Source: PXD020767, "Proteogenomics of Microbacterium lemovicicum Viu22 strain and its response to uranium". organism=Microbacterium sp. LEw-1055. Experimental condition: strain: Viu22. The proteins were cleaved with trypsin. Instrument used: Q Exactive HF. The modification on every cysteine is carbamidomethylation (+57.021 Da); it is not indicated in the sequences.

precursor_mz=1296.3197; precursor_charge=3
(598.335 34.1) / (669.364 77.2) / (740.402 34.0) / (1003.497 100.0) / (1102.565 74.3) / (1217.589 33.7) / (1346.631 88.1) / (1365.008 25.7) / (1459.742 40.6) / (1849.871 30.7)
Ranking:
#1 RQEALAAGKQELAASSLDAQFNQLEDVGELTEVEAR | 0.60
Measured neutral mass: 3885.937 Da
Marked peaks:
(598.335 34.1) b5 / (669.364 77.2) b6 / (740.402 34.0) b7 / (1003.497 100.0) y9 / (1102.565 74.3) y10 / (1217.589 33.7) y11 / (1346.631 88.1) y12 / (1365.008 25.7) ? / (1459.742 40.6) ? / (1849.871 30.7) ?